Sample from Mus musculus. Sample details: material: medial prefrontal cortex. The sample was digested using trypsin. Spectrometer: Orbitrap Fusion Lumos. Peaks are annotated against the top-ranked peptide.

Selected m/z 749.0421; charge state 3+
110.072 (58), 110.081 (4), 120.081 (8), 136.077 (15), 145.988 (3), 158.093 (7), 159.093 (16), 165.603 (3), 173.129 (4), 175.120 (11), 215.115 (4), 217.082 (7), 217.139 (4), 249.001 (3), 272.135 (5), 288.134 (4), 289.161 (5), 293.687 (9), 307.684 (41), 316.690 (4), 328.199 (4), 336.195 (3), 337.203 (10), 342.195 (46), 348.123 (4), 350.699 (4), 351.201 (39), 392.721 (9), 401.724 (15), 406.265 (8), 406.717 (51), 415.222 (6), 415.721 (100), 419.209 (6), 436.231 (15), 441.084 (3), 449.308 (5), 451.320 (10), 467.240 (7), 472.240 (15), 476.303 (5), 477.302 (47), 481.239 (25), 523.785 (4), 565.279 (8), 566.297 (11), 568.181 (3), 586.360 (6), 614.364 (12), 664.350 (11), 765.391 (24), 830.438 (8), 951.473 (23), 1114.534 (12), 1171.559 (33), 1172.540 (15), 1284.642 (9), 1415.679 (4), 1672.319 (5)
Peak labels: 110.07 (H immonium) | 120.08 (F immonium) | 136.08 (Y immonium) | 158.09 (y1-NH3) | 159.09 (W immonium) | 175.12 (y1) | 215.12 (y2-NH3) | 217.08 (internal-SE) | 272.14 (y3-NH3) | 288.13 (internal-WT) | 289.16 (y3) | 307.68 (b3++) | 342.20 (b4-H2O++) | 348.12 (internal-SEM) | 351.20 (b4++) | 406.27 (b1) | 406.72 (b5-H2O++) | 415.72 (b5++) | 419.21 (y4-NH3) | 436.23 (y4) | 449.31 (a2) | 467.24 (y8-H2O++) | 472.24 (b6-H2O++) | 477.30 (b2) | 481.24 (b6++) | 565.28 (y5) | 566.30 (b8++) | 586.36 (a3) | 614.36 (b3) | 664.35 (y6) | 765.39 (y7) | 830.44 (b5) | 951.47 (y8) | 1114.53 (y9) | 1171.56 (y10) | 1284.64 (y11) | 1415.68 (y12)
Call: (tmtpro)-TAHSEMIGYWTVEFGGR
Match probability: 0.99
Formula: C95[13C]7H150N24[15N]2O29S; Monoisotopic mass: 2244.0958 Da; Precursor mass error: +3.8 ppm; Explained intensity: 84%; Residues whose order the peaks leave open: none